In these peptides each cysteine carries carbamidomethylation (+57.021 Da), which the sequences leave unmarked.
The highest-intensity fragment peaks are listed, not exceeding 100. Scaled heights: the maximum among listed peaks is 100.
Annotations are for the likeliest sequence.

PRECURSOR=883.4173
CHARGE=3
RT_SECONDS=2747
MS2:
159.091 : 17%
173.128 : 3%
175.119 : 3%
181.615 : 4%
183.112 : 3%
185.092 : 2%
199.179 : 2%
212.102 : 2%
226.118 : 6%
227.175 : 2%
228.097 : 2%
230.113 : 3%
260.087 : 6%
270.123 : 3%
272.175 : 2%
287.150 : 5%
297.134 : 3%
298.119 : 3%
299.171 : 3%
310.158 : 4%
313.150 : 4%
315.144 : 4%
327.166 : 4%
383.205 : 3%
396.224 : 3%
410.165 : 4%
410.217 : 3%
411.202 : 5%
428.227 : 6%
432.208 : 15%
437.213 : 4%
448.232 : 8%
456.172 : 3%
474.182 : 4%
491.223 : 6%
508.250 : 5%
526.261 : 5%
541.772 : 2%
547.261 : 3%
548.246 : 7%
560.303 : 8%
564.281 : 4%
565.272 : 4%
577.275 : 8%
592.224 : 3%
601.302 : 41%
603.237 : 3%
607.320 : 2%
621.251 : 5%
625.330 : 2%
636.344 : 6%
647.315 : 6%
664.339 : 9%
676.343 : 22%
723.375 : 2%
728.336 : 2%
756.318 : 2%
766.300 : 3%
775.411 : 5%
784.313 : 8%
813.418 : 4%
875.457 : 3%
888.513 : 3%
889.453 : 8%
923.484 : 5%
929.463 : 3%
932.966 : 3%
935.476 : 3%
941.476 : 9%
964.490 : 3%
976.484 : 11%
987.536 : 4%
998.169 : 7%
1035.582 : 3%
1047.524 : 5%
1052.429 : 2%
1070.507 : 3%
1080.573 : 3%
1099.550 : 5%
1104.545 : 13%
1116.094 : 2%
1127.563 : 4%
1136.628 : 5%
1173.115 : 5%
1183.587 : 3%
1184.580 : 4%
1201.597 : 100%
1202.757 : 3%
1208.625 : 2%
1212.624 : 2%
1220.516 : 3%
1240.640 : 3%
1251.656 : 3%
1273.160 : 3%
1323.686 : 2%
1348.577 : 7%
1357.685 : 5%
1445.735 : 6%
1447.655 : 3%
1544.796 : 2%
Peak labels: y1 +R = 175.119; y4 +AAM = 448.232; y5 +E = 577.275; y6 +V = 676.343; y7 +V = 775.411; y8 +N = 889.453; y9 +S = 976.484; y10 +A = 1047.524; y11 +G = 1104.545; y12 +P = 1201.597; y12(2+) = 601.302; y14 +GV = 1357.685; y20(2+) = 932.966; b3 +SGD = 260.087; b5 +VD = 474.182; b6 +F = 621.251; b7 +Y = 784.313; b10 +PNG = 1052.429; b12 +PA = 1220.516; b14 +AG = 1348.577; b15 +V = 1447.655; y12-H2O = 1183.587; y12-NH3 = 1184.580; b5-H2O = 456.172; b6-H2O = 603.237; b7-H2O = 766.300; a7 = 756.318; int(PN) = 212.102; int(GPA) = 226.118; int(AAGV) = 299.171; int(PGAS) = 313.150; int(PAAGV) = 396.224; int(PNGPA) = 437.213; int(PNGPAA) = 508.250; int(PGASNV) = 526.261
Best match: SGDVDFYPNGPAAGVPGASNVVEAAMR
Probability: 0.99
Modifications: none; Chemical formula: C114H174N32O39S; Theoretical neutral mass: 2647.2337 Da; Share of listed intensity explained: 54%; Cleavages seen: 18 of 26; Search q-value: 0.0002; Species: Drosophila melanogaster; Order not fixed by the main ion series: S1-D3, V4-D5, P8-G10, P11-A12, A24-M26

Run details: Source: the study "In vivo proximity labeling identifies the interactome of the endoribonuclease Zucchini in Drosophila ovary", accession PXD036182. organism=Drosophila melanogaster. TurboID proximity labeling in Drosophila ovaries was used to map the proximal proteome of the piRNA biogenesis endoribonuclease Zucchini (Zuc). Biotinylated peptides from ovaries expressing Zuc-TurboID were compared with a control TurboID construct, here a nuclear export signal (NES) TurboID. For digestion, trypsin was used. Mass spectrometer Orbitrap Eclipse, fragmentation HCD.